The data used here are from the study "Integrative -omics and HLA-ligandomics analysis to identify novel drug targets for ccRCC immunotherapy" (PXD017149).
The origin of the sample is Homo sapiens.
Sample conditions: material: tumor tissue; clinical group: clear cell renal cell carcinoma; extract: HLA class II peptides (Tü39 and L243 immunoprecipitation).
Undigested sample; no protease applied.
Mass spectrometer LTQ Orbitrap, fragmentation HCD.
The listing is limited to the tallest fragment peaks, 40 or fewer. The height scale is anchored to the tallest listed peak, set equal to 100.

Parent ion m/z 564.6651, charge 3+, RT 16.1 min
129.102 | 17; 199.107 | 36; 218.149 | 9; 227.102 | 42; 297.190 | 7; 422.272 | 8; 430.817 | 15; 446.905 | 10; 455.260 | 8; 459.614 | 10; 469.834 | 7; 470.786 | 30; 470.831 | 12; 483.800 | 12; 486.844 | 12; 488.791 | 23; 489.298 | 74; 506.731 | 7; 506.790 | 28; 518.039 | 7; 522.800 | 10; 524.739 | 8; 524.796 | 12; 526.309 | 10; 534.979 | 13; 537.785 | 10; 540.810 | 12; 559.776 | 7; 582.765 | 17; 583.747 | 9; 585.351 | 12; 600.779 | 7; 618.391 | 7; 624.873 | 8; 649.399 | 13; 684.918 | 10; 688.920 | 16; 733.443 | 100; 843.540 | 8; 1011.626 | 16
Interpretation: PEPAKSAPAPKKGSKKA, 0.99
Modifications: none
Precursor mass error: +0.3 ppm
Share of listed intensity explained: 52%
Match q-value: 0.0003
Observed mass: 1690.973 Da
Stretches of unproven order: P1-E2, S6-A7, P8-A9, P10-K11, K12-K15, K16-A17
Identified fragments:
mz,ion
199.107,a2
218.149,y2
227.102,b2
297.190,int PAK
422.272,y8^2+
455.260,int PAKSA
489.298,y15^3+
585.351,y12^2+
618.391,y6
649.399,y13^2+
684.918,y14^2+
733.443,y15^2+
843.540,y8
1011.626,y10